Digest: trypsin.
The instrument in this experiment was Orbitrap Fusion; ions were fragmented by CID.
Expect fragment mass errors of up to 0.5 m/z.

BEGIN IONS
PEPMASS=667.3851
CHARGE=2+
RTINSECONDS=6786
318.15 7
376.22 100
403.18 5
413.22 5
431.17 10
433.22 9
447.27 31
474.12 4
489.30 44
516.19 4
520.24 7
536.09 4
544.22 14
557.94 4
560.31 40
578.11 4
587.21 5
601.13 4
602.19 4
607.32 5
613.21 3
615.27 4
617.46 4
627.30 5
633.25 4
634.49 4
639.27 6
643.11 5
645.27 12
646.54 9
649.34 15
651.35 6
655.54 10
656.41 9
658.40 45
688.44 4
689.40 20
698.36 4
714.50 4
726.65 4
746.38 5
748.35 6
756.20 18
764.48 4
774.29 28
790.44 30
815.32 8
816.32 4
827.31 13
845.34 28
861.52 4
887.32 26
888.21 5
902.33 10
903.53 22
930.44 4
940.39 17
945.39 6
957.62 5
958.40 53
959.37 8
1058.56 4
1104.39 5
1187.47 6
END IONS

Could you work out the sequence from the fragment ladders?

The precursor ion (m/z 667.3851, charge 2+) has a neutral mass of 1332.756 Da.

The y series is read from the C-terminus and starts from water plus a proton (19.018):
y1 376.22: +357.20 = K(+229.16)
y2 489.30: +113.08 = L/I
y3 560.31: +71.01 = A
y4 689.40: +129.09 = E
y5 790.44: +101.04 = T
y6 903.53: +113.09 = L/I
End of the y ladder to MH+: 430.23 = residues left unassigned

Here is the b series, read from the N-terminus and starting from a proton (1.007):
b(n) 318.15: +317.14 = perhaps M + W (order unknown)
b(n) 431.17: +113.02 = L/I
b(n) 544.22: +113.05 = L/I
b(n) 645.27: +101.05 = T
b(n) 774.29: +129.02 = E
b(n) 845.34: +71.05 = A
b(n) 958.40: +113.06 = L/I
From the last b ion to the whole peptide (MH+, less water): 357.35 = K(+229.16)

Sequence with mass gaps: <gap 317.14>LLTEALK[TMT6plex]. Mass does not tell L from I, so L stands for either.

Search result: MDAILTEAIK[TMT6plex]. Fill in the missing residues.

317.14: MDA, 317.105 by calculation
Total: 1332.753 Da calculated, 1332.756 Da from the precursor.

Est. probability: 99%
Identified fragments: 376.22 -> y1, 958.40 -> b9, 658.40 -> precursor-H2O++, 489.30 -> y2, 560.31 -> y3, 790.44 -> y5, 845.34 -> b8, 774.29 -> b7, 903.53 -> y6, 689.40 -> y4, 940.39 -> b9-H2O, 544.22 -> b5, 827.31 -> b8-H2O, 645.27 -> b6, 431.17 -> b4, 959.37 -> b9 13C, 318.15 -> b3, 627.30 -> b6-H2O, 403.18 -> a4, 413.22 -> b4-H2O, 930.44 -> a9, 516.19 -> a5